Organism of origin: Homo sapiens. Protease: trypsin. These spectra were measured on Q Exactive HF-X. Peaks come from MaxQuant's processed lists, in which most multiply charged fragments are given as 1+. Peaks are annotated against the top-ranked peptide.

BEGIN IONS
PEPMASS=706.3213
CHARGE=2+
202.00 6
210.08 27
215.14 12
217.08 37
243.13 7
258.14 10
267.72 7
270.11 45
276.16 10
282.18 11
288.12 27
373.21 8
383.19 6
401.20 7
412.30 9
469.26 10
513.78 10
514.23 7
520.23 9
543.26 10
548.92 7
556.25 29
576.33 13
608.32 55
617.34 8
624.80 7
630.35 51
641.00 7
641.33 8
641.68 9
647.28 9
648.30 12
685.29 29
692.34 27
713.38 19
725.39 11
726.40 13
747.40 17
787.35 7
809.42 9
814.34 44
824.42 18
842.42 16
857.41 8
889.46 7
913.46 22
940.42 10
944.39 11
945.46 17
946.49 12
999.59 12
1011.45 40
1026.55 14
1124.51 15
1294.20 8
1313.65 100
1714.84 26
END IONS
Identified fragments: 276.16 (y2 +EK), 630.35 (y5 +PKE), 940.42 (y7 +ET[+79.9663]), 1011.45 (y8 +A), 1124.51 (y9 +L), 288.12 (b3 +ASE), 401.20 (b4 +L), 258.14 (y2-H2O), 713.38 (y6-H3PO4), 842.42 (y7-H3PO4), 913.46 (y8-H3PO4), 1026.55 (y9-H3PO4), 513.78 (y9-H3PO4 2+), 270.11 (b3-H2O), 383.19 (b4-H2O)
Candidate: ASELAET[+79.9663]PKEEK, 0.99
Modifications: phosphorylation on T7
Calculated mass: 1410.6280 Da
Bonds covered: 5 of 11
Species: Homo sapiens